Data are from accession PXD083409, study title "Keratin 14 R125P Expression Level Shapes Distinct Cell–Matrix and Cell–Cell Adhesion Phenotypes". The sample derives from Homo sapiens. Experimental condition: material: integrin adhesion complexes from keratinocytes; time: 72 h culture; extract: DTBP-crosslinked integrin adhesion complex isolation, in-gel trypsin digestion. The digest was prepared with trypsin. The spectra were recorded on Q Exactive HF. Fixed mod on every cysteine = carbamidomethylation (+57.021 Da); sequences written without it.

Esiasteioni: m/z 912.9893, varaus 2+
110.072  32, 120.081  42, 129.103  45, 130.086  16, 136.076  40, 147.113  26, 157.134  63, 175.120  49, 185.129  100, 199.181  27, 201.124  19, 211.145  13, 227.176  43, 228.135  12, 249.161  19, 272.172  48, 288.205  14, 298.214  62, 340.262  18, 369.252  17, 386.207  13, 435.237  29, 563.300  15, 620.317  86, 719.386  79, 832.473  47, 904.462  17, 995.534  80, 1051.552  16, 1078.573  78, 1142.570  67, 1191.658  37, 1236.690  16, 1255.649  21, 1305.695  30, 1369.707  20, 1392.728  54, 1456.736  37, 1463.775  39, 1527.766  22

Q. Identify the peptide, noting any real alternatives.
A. AIIASNIM(ox)YIVGQYPR (99%)

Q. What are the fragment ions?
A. y1+ +R (175.120); y2+ +P (272.172); y3+ +Y (435.237); y4+ +Q (563.300); y5+ +G (620.317); y6+ +V (719.386); y7+ +I (832.473); y8+ +Y (995.534); y9+ +M(ox) (1142.570); y10+ +I (1255.649); y11+ +N (1369.707); y12+ +S (1456.736); y13+ +A (1527.766); b2+ +AI (185.129); b3+ +I (298.214); b4+ +A (369.252); y9-CH4SO+ (1078.573); y10-CH4SO+ (1191.658); y11-CH4SO+ (1305.695); y12-CH4SO+ (1392.728); y13-CH4SO+ (1463.775); a2+ (157.134); internal II-CO (199.181); internal II (227.176); internal NI (228.135); internal IASN (386.207); Imm-Y (136.076)

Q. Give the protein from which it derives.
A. Exportin-1 (XPO1, O14980), residues 538 to 553.

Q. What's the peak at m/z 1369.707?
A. The m/z 1369.707 peak is y11+, meaning the last 11 residues (NIMYIVGQYPR), charge 1+.

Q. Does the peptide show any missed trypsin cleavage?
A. No site was missed.

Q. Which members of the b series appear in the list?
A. b2, b3 and b4.